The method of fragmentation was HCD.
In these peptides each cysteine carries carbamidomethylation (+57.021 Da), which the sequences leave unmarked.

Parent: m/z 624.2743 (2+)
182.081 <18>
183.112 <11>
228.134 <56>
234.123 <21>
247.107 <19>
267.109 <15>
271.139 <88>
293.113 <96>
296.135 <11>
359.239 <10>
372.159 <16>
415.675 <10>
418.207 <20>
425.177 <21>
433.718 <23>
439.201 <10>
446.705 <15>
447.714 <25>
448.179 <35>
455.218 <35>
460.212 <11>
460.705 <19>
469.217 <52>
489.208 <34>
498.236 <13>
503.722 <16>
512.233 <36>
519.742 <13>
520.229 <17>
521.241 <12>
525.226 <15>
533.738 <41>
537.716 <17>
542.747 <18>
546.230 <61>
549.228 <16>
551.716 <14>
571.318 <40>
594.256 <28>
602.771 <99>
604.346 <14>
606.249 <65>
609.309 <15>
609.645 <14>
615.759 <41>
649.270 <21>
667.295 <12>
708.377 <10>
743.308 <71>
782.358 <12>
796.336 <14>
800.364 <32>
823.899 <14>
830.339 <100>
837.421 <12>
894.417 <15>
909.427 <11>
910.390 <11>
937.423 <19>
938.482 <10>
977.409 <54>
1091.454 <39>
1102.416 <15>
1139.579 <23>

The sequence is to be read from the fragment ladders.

In neutral form, the 2+ precursor at m/z 624.2743 has a mass of 1246.534 Da.

Reading the y ions from the C-terminus, with water plus a proton (19.018) as the start:
y1 182.081: +163.063 = Y
y3 448.179: +266.098 = perhaps E + H (order unknown)
y4 549.228: +101.049 = T
y5 606.249: +57.021 = G
y6 743.308: +137.059 = H
y7 830.339: +87.031 = S
y8 977.409: +147.070 = F
y9 1091.454: +114.045 = N
Gap from the last y ion to MH+: 156.09 = perhaps R, or G + V (order unknown)

b series | from N-terminus | start H+ (1.007):
b2 271.139: +270.132 = perhaps N + R (order unknown)
b3 418.207: +147.068 = F
b 800.364: +382.157 = an unassigned stretch
b 937.423: +137.059 = H
Step from the final b ion to the whole peptide (MH+ - H2O): 292.11 = perhaps E + Y (order unknown)

Between the cleavages of b 937.423 and y 182.081, by the precursor mass: 129.04 = E

Result: [156.09]NFSHGTHEY, incomplete where a mass is shown.

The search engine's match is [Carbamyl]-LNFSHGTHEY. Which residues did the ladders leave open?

Gap 156.09 -> [Carbamyl]-L (156.090)
Its calculated mass is 1246.537 Da, and the precursor gives 1246.534.

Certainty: 0.99
Marked peaks: 182.08 y(1); 267.11 HE internal; 271.14 b(2); 293.11 y(2)-H2O; 296.14 HGT internal; 372.16 y(6)²⁺; 415.68 y(7)²⁺; 418.21 b(3); 425.18 GTHE internal; 448.18 y(3); 460.21 b(8)-H2O²⁺; 460.71 b(8)-NH3²⁺; 469.22 b(8)²⁺; 489.21 y(8)²⁺; 525.23 b(9)-NH3²⁺; 533.74 b(9)²⁺; 537.72 y(9)-NH3²⁺; 546.23 y(9)²⁺; 549.23 y(4); 606.25 y(5); 615.76 precursor-NH3²⁺; 743.31 y(6); 782.36 b(7)-H2O; 800.36 b(7); 830.34 y(7); 909.43 a(8); 937.42 b(8); 977.41 y(8); 1091.45 y(9)